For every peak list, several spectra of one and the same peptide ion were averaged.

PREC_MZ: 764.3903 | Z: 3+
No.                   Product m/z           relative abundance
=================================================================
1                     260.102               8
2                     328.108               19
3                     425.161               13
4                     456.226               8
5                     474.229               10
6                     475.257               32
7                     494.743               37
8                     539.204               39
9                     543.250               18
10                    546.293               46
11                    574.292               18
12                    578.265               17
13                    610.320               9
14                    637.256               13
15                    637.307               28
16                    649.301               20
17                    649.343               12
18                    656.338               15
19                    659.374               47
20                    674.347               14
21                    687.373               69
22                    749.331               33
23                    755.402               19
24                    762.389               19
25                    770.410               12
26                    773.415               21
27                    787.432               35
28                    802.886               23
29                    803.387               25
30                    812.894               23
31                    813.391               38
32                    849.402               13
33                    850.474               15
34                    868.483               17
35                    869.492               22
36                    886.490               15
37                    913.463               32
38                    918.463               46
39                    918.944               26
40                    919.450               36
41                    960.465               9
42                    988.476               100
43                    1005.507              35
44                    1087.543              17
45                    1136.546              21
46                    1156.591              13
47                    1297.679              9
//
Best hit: FLIAGGGAPEIEMSMQLAAWAK (probable, 90%)
Molecular formula: C104H163N25O29S2
Ions assigned:
- y9-NH3, 988.476
- b8, 687.373
- y6, 659.374
- y5, 546.293
- y8, 918.463
- y9-NH3++, 494.743
- y9, 1005.507
- y7, 787.432
- b10, 913.463
- y4, 475.257
- y14++ 13C, 803.387
- y14++, 802.886
- y10, 1136.546
- y7-NH3, 770.410
- MQ internal, 260.102

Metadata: Source species: Zea mays. The technique used to fragment the peptides was CID.